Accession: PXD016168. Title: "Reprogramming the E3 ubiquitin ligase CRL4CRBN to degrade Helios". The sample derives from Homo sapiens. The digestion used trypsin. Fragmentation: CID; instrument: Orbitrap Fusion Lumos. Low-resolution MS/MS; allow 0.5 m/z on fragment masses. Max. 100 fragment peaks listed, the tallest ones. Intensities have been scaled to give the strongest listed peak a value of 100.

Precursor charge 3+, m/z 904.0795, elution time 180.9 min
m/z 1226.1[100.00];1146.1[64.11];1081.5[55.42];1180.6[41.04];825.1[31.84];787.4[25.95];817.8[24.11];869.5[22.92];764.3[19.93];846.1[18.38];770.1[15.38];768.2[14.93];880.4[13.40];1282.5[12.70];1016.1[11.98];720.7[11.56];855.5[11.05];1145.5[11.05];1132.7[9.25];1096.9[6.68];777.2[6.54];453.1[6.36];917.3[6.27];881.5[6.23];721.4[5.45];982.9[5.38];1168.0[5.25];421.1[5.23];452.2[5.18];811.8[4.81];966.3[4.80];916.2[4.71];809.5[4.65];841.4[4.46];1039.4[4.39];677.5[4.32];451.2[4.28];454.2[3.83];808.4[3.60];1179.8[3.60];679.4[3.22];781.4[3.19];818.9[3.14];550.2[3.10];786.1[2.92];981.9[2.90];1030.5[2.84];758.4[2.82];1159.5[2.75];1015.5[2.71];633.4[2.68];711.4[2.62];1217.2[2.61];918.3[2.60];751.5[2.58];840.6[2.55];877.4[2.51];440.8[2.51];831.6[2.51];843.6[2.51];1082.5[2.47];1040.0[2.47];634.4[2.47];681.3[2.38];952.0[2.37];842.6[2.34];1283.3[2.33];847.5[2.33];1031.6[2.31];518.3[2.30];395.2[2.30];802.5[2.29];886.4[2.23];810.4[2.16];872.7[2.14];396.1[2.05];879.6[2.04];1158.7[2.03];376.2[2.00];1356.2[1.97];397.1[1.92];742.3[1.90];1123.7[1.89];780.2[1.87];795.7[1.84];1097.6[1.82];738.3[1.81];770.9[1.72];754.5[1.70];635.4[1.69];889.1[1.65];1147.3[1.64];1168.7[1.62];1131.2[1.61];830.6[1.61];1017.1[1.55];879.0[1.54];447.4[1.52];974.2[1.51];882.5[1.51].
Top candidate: (+229.16)-C(+57.02)QYQAPDMDTLQIHVMEC(+57.02)IE
Assignment confidence: 90%
Next best: nothing close
Molecular formula: C111[13C]4H181N28[15N]O38S4
Mass error: +2.1 ppm
Bonds covered: 9 of 19
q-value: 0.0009
Protein: NF-kappa-B essential modulator (IKBKG, Q9Y6K9)
Observed mass: 2709.217 Da
Order taken from the database: C1-Q2, Y3-Q4, P6-T10, L11-Q12, H14-M16, C18-I19
Annotated peaks: b16++ (1081.5) | b11-H2O++ (768.2) | b5+ (880.4) | b19++ (1282.5) | b10++ (720.7) | b17++ (1145.5) | y7+ (917.3) | b5+ isotope (881.5) | y3+ (421.1) | b4+ (809.5) | y4+ (550.2) | y8+ (1030.5) | y7+ isotope (918.3) | y8+ isotope (1031.6) | b2+ (518.3) | b4+ isotope (810.4)